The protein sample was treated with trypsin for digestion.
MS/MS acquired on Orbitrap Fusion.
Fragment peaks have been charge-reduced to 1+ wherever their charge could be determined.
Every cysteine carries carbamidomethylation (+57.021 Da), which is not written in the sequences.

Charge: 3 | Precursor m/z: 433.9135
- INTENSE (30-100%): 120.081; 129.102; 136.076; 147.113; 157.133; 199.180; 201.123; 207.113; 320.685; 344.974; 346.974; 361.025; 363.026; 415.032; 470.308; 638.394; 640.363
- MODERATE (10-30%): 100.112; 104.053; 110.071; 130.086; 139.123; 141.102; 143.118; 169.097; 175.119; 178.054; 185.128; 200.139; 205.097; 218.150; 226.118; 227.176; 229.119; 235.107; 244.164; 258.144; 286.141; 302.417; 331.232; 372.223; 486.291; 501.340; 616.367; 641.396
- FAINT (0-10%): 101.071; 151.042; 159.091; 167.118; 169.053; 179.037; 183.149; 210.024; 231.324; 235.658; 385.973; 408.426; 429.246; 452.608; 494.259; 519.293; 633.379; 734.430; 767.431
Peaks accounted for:
m/z 101.071: imm(Q)
m/z 129.102: y1-H2O
m/z 130.086: y1-NH3
m/z 147.113: y1
m/z 200.139: b2
m/z 201.123: y2-NH3
m/z 218.150: y2
m/z 229.119: b4 2+
m/z 286.141: b6 2+
m/z 331.232: y3
m/z 501.340: y5
m/z 616.367: y6
Likeliest peptide: AKEQGGLDGLLAK
Estimated confidence: fairly confident
Mods: none; Formula: C56H98N16O19; Theoretical neutral mass: 1298.7194 Da; Mass error: -0.6 ppm; Bond coverage: 8 of 12; Neutral mass: 1298.719 Da